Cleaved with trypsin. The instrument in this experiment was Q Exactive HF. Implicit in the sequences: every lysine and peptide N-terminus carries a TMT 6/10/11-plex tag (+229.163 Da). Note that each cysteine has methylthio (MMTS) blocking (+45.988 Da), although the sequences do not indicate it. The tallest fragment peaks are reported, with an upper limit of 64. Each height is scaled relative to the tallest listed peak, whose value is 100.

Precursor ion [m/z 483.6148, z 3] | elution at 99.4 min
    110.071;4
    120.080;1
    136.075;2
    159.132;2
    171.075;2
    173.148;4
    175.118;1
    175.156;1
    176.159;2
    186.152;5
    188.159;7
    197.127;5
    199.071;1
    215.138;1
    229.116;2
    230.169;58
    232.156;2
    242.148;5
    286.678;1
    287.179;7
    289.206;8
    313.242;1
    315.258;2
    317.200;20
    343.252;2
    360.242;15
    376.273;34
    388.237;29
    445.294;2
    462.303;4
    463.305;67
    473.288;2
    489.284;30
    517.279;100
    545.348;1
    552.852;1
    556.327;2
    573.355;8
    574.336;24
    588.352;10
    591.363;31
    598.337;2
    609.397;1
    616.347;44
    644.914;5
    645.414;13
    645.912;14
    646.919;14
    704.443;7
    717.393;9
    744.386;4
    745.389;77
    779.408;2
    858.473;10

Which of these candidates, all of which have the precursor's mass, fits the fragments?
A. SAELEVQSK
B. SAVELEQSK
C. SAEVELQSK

It's C: SAEVELQSK. b and y ions that find a matching peak: 8 for A, 8 for B and 11 for C.

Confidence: firm
Labelled peaks:
int EV: 229.116
cleaved tag: 230.169
y2++: 232.156
int LQ: 242.148
y3-H2O++: 287.179
a1: 289.206
b1: 317.200
a2: 360.242
y1: 376.273
b2: 388.237
y2-H2O: 445.294
y2: 463.305
a3: 489.284
b3: 517.279
y3-H2O: 573.355
y3-NH3: 574.336
a4: 588.352
y3: 591.363
b4-H2O: 598.337
b4: 616.347
y4: 704.443
a5: 717.393
b5: 745.389
b6: 858.473